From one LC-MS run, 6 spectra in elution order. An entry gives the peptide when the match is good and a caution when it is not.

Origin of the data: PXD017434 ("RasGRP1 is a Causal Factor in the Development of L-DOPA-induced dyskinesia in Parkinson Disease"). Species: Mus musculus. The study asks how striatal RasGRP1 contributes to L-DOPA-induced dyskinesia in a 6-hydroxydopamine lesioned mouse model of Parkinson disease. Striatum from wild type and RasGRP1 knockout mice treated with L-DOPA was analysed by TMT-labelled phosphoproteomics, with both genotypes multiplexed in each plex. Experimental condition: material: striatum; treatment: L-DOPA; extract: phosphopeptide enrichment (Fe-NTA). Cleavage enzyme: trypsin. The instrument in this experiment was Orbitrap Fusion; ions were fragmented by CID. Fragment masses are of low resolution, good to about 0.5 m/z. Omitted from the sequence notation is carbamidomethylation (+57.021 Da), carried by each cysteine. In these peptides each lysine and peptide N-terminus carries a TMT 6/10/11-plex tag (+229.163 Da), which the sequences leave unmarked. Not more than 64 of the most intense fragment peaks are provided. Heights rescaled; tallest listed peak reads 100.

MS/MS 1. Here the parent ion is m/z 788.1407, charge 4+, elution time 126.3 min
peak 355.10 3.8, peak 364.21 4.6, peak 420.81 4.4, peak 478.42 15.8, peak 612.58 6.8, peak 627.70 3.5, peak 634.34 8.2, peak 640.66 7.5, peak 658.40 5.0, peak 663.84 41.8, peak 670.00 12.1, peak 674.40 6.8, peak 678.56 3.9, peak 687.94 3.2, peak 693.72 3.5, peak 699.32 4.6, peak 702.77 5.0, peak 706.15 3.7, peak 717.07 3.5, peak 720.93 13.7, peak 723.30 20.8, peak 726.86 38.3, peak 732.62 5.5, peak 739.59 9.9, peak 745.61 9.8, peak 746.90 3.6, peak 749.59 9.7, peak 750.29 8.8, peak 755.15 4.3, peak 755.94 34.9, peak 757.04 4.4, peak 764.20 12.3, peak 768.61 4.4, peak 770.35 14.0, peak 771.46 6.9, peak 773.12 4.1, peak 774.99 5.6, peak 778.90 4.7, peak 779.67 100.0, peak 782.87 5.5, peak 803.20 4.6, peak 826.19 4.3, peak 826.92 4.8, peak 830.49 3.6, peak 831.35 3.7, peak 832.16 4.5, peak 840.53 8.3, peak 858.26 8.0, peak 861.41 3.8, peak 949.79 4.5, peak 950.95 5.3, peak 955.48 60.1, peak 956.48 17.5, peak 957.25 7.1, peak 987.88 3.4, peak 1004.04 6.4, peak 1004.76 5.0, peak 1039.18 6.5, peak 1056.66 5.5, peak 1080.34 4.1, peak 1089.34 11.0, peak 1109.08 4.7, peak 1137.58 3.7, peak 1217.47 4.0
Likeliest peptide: MAPTPIPTRS(ph)PSDSSTASTPIAEQIER 35%; alternatively MAPTPIPTRSPSDSS(ph)TASTPIAEQIER 15%; alternatively MAPTPIPTRSPS(ph)DSSTASTPIAEQIER 10%; alternatively MAPTPIPTRSPSDS(ph)STASTPIAEQIER 10%
Annotation (first sequence):
* 478.42 = y8++
* 674.40 = y5
* 745.61 = y14++ or y6
* 840.53 = b6
* 858.26 = y7
* 955.48 = y8
* 956.48 = y8 isotope
* 1004.04 = b17++
* 1089.34 = b19-H2O++

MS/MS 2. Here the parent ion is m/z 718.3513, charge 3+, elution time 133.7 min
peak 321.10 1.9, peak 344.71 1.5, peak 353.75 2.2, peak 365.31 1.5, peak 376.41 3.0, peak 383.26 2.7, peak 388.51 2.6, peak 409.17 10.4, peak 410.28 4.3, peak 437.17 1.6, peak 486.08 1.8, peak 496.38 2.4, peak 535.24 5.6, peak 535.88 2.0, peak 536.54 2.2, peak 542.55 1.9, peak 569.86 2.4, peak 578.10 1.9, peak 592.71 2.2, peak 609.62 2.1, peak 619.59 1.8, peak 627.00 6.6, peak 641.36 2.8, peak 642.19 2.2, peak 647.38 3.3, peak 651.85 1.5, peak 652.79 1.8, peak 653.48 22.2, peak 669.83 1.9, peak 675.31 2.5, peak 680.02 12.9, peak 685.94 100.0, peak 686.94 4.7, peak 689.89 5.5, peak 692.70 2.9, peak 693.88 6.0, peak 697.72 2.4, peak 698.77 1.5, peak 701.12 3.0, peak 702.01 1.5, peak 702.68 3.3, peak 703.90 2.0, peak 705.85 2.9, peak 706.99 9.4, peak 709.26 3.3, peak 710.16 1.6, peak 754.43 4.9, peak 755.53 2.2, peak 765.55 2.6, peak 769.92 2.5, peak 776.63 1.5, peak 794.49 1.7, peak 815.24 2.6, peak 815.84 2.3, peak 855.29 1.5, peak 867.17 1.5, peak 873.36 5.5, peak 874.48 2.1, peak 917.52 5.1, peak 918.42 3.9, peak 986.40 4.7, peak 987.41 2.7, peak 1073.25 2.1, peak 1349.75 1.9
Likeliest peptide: SPQVLYS(ph)PVS(ph)PLSPHR 98%
Annotation:
* 353.75 = y6++
* 409.17 = y3
* 496.38 = y4
* 535.24 = y9++
* 569.86 = y10-H3PO4++
* 641.36 = b4
* 675.31 = b10-H3PO4++
* 685.94 = parent-H3PO4+++
* 754.43 = b5
* 755.53 = b5 isotope
* 873.36 = y7
* 917.52 = b6
* 918.42 = b6 isotope

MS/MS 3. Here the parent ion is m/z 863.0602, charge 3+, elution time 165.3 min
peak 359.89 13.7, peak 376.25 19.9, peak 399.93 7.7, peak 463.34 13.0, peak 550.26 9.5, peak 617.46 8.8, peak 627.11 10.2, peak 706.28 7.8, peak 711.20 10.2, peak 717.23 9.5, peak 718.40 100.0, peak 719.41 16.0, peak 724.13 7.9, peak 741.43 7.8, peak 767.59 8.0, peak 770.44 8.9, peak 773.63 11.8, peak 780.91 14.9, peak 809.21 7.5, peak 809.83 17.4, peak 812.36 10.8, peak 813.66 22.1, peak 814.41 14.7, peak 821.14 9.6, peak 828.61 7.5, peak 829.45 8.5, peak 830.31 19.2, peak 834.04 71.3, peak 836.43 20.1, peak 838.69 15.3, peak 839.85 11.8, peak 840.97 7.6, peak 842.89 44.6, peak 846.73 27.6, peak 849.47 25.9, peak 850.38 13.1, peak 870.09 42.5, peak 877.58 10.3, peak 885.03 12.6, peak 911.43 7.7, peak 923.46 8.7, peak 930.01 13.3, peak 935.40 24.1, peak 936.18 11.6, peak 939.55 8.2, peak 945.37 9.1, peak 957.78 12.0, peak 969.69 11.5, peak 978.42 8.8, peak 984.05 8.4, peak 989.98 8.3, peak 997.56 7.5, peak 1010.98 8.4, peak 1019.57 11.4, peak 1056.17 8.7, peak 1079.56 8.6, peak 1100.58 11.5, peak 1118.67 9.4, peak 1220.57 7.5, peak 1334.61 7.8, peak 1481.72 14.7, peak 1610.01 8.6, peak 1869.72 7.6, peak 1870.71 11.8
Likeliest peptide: SGS(ph)IDDSFTDFQEMPASSK 50%; alternatively SGSIDDS(ph)FTDFQEMPASSK 30%; alternatively S(ph)GSIDDSFTDFQEMPASSK 15%
Annotation (first sequence):
* 359.89 = y5++
* 376.25 = y1
* 463.34 = y2
* 550.26 = y3
* 718.40 = y5
* 719.41 = y5 isotope
* 809.21 = y12++
* 821.14 = b13-H3PO4++
* 830.31 = parent-H3PO4+++
* 849.47 = y6
* 850.38 = y6 isotope
* 870.09 = b13++
* 935.40 = b14++ or b15-H3PO4++
* 978.42 = y7
* 984.05 = b15++
* 1019.57 = b16++
* 1334.61 = b10
* 1481.72 = b11
* 1869.72 = b14

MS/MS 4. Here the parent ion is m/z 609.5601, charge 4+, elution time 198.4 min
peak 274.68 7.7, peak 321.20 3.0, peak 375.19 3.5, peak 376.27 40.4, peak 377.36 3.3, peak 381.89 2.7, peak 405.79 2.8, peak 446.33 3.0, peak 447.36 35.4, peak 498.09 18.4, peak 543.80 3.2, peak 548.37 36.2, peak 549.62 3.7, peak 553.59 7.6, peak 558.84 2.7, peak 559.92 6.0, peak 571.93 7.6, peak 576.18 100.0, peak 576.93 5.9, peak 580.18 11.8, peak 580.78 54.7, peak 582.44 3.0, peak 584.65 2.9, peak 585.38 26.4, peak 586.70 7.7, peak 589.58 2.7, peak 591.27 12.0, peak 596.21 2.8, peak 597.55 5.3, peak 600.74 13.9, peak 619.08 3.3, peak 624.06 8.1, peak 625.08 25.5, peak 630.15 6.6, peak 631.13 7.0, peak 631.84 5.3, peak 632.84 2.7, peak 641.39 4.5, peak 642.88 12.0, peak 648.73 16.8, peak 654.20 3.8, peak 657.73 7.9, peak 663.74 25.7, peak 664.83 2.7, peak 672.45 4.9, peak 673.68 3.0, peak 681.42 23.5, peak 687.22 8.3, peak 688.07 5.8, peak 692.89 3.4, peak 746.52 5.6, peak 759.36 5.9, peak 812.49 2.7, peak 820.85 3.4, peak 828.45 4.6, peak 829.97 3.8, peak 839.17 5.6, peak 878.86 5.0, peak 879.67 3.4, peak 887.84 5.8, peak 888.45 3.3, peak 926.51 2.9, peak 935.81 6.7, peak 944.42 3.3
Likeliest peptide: LISESS(ph)PMNEFETLTAK 90%; alternatively LISES(ph)SPMNEFETLTAK 5%
Annotation (first sequence):
* 376.27 = y1
* 377.36 = y1 isotope
* 447.36 = y2
* 548.37 = y3
* 585.38 = parent-H3PO4++++
* 641.39 = y9++
* 672.45 = b4
* 759.36 = b5
* 926.51 = b6

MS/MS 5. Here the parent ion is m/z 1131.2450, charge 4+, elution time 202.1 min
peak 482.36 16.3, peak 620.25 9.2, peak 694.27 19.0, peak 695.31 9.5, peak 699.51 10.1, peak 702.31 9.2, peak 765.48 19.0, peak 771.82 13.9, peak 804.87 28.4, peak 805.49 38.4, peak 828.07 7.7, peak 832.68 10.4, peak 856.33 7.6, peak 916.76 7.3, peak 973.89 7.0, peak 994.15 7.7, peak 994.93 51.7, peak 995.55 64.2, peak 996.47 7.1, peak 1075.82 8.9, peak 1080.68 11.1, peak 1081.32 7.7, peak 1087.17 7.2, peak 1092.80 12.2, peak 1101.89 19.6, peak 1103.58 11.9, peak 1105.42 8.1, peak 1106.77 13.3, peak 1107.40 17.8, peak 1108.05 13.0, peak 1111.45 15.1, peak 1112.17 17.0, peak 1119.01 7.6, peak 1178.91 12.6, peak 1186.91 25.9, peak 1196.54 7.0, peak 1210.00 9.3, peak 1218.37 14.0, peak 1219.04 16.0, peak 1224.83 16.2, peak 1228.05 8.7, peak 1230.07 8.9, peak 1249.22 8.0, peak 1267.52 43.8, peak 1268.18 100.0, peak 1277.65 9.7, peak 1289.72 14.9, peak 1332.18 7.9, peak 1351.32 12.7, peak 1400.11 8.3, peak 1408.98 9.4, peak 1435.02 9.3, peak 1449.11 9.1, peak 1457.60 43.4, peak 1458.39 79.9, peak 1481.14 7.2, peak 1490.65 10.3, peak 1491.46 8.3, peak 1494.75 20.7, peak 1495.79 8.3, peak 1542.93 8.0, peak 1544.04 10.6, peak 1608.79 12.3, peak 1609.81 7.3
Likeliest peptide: ATGWWS(ph)SDDNLDSDSGFLGGRPPGEPGGPFCLDAPDGSYR 35%; alternatively ATGWWSS(ph)DDNLDSDSGFLGGRPPGEPGGPFCLDAPDGSYR 30%; alternatively AT(ph)GWWSSDDNLDSDSGFLGGRPPGEPGGPFCLDAPDGSYR 20%
Annotation (first sequence):
* 482.36 = y4
* 694.27 = y6
* 695.31 = y6 isotope
* 699.51 = y12++
* 765.48 = y7
* 973.89 = b15++
* 1092.80 = y21-H2O++
* 1101.89 = y21++
* 1186.91 = y23++
* 1219.04 = b21-H3PO4++
* 1267.52 = b21++ or b22-H3PO4++
* 1332.18 = y26++
* 1408.98 = b25-H3PO4++
* 1457.60 = b25++ or b26-H3PO4++
* 1490.65 = y29++
* 1494.75 = y14-NH3
* 1495.79 = y14-NH3 isotope
* 1542.93 = b11
* 1608.79 = y15
* 1609.81 = y15 isotope

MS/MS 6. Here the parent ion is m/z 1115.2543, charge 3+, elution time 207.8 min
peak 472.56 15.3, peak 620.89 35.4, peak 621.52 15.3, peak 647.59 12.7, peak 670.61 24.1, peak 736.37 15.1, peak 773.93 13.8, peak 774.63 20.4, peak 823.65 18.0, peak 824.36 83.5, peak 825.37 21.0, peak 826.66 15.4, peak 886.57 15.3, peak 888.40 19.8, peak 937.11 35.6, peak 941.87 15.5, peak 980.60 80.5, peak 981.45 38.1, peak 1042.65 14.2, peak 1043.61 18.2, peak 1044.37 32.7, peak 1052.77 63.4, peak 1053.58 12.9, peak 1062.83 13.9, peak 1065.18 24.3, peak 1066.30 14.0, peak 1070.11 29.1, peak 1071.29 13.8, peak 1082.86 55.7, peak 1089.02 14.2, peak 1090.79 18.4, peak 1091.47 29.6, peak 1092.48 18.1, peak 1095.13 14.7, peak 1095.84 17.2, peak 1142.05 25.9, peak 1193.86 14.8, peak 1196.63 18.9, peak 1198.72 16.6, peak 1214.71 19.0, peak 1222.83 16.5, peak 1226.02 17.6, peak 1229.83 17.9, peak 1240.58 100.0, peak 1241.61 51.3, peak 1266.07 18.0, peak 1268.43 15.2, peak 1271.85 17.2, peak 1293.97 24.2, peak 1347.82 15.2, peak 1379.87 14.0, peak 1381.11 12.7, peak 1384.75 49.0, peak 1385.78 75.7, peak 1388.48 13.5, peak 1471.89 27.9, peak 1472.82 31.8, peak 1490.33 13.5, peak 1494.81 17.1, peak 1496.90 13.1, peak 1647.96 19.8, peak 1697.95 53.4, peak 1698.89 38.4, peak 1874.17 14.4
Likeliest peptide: ETEALLQSIGISPEPPLVPTPMS(ph)PSSK 85%
Annotation:
* 620.89 = y9++
* 647.59 = y4
* 670.61 = y10++
* 824.36 = y13++
* 886.57 = b6
* 888.40 = y14++ or y15-H3PO4++
* 937.11 = y15++
* 980.60 = y16++
* 1042.65 = y7
* 1043.61 = b18-H2O++
* 1052.77 = b18++
* 1082.86 = parent-H3PO4+++
* 1196.63 = b9-H2O
* 1214.71 = b9
* 1229.83 = y21++
* 1240.58 = y9
* 1241.61 = y9 isotope
* 1266.07 = b22++
* 1271.85 = b10
* 1293.97 = y23-H3PO4++
* 1384.75 = b11
* 1471.89 = b12
* 1472.82 = b12 isotope
* 1697.95 = b14
* 1698.89 = b14 isotope